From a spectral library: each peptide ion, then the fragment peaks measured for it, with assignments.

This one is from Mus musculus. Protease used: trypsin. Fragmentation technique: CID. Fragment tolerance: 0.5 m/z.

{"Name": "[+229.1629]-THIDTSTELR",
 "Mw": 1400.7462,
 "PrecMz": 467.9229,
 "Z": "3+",
 "peak_list": [[175.19, 16], [220.86, 38], [229.24, 26], [234.78, 42], [277.28, 17], [288.30, 266, "y_2"], [289.21, 26], [291.36, 96, "b_3²⁺"], [313.25, 20], [331.31, 57, "b_1"], [347.32, 19], [348.14, 17], [348.86, 597, "b_4²⁺"], [376.38, 55], [377.45, 23], [390.44, 111, "b_5-H2O²⁺"], [395.38, 17], [396.34, 16], [399.39, 148, "b_5²⁺"], [404.60, 95], [406.26, 19], [411.76, 15], [417.29, 33, "y_3"], [419.53, 16], [422.31, 18], [424.63, 172], [433.96, 54], [440.28, 118, "a_2"], [441.49, 56], [442.96, 55, "b_6²⁺"], [445.79, 15], [447.44, 102], [450.18, 162, "b_2-H2O"], [451.55, 23], [453.55, 77], [454.60, 33], [456.04, 249], [458.93, 100, "y_8-H2O²⁺"], [461.99, 999, "prec-H2O³⁺"], [462.94, 30], [475.42, 47], [477.91, 78], [484.46, 54], [489.50, 32], [495.29, 45], [513.47, 39], [518.33, 99, "y_4"], [534.88, 19], [535.88, 18], [539.97, 31], [543.91, 33], [549.01, 184, "b_8-H2O²⁺"], [557.89, 230, "b_8²⁺"], [581.30, 24, "b_3"], [594.37, 29], [605.33, 142, "y_5"], [606.37, 24, "y_5 iso1"], [696.47, 21, "b_4"], [706.34, 266, "y_6"], [707.41, 54, "y_6 iso1"], [708.45, 15], [803.32, 23], [821.30, 254, "y_7"], [822.30, 69, "y_7 iso1"]]}
Confidence: very strong, 99%

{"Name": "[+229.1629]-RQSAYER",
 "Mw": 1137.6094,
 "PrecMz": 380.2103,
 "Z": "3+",
 "peak_list": [[136.11, 28, "immonium Y"], [158.11, 46, "y_1-NH3"], [175.16, 244, "y_1"], [193.78, 72], [230.27, 21], [234.24, 23], [235.34, 20], [240.88, 19], [243.90, 51], [247.58, 24], [249.22, 40], [257.77, 50], [266.93, 17], [269.37, 41], [270.11, 26], [278.71, 48], [283.90, 47], [286.20, 18], [287.31, 45], [292.84, 50], [294.83, 44], [301.36, 40], [304.27, 75], [305.29, 21], [315.13, 21], [319.36, 23], [322.65, 41], [336.77, 71, "b_4²⁺"], [344.36, 72], [345.32, 39], [349.36, 25], [350.22, 24], [353.80, 607], [358.89, 322], [360.60, 48], [362.30, 106], [363.08, 46], [366.27, 62], [367.77, 58], [368.63, 52], [369.27, 43], [370.25, 104], [371.64, 261], [374.41, 288, "prec-H2O³⁺"], [375.31, 34], [386.31, 37, "b_1"], [404.40, 84], [418.37, 278, "b_5²⁺"], [467.27, 305, "y_3"], [468.80, 259], [473.83, 51], [482.85, 999, "b_6²⁺"], [491.76, 588], [492.98, 61], [497.29, 36], [506.02, 17], [538.20, 93, "y_4"], [539.48, 50], [561.41, 53], [566.36, 38], [584.28, 55], [625.34, 88, "y_5"], [655.31, 39], [753.21, 17]]}
Confidence: very strong, 99%

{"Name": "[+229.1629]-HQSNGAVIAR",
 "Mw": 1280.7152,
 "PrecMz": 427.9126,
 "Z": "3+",
 "peak_list": [[157.99, 12], [175.07, 21, "y_1"], [230.06, 28], [248.21, 22], [257.24, 22], [273.14, 11], [291.53, 33], [301.15, 21], [338.16, 12], [339.48, 28], [342.01, 14], [348.65, 34], [350.77, 11], [359.19, 40, "y_3"], [363.18, 93], [367.11, 19], [368.11, 20], [376.05, 43], [377.18, 59, "b_5²⁺"], [384.07, 11], [385.61, 23], [386.93, 22], [391.94, 15], [392.69, 999], [393.89, 11], [394.61, 23], [395.62, 97], [396.58, 94], [397.90, 14], [398.75, 15], [401.56, 53], [404.04, 19], [405.75, 60], [406.80, 115], [409.93, 41], [411.33, 12], [412.72, 78, "b_6²⁺"], [413.82, 13], [416.21, 35], [417.32, 21], [418.85, 301], [422.10, 421, "prec-H2O³⁺"], [423.54, 19], [449.11, 14], [453.45, 12], [458.19, 55], [462.28, 27, "b_7²⁺"], [478.96, 13], [513.04, 34], [529.22, 17], [552.05, 13], [554.13, 31], [583.13, 14], [586.18, 27, "y_6"], [625.11, 15], [680.06, 30], [681.14, 13], [696.15, 14], [697.12, 17], [698.08, 24], [699.12, 26], [700.08, 42], [701.06, 11]]}
Confidence: very strong, 99%

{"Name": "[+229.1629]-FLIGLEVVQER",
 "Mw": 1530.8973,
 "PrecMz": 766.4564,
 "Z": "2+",
 "peak_list": [[349.11, 135, "a_1"], [376.17, 254], [377.11, 508, "b_1"], [490.17, 598, "b_2"], [491.16, 130, "b_2 iso1"], [603.32, 645, "b_3"], [630.17, 395, "y_5"], [660.23, 222, "b_4"], [679.70, 267], [712.91, 215], [713.93, 185], [716.81, 325], [722.55, 155], [730.03, 154], [731.36, 282], [738.86, 221], [740.04, 199], [741.37, 166], [743.46, 184], [745.19, 290], [746.20, 169], [748.25, 753], [749.22, 317], [750.13, 128], [751.23, 346], [752.14, 130], [754.45, 373], [755.62, 423], [757.43, 674, "prec-H2O²⁺"], [759.34, 355, "y_6"], [773.30, 201, "b_5"], [781.36, 252], [784.81, 150], [809.53, 158], [810.99, 149], [814.07, 163], [820.61, 128], [840.46, 225], [859.78, 240], [864.43, 215], [866.23, 161], [867.34, 199], [872.21, 158, "y_7"], [900.59, 158], [902.24, 658, "b_6"], [903.33, 130, "b_6 iso1"], [918.96, 268], [919.67, 199], [929.30, 999, "y_8"], [942.19, 141], [951.58, 168], [956.98, 201], [972.43, 233], [1001.44, 285, "b_7"], [1042.44, 491, "y_9"], [1047.49, 155], [1100.68, 299, "b_8"], [1155.40, 456, "y_10"], [1156.12, 187], [1357.44, 187], [1374.55, 224], [1375.51, 142], [1376.47, 154], [1377.54, 141]]}
Confidence: very strong, 99%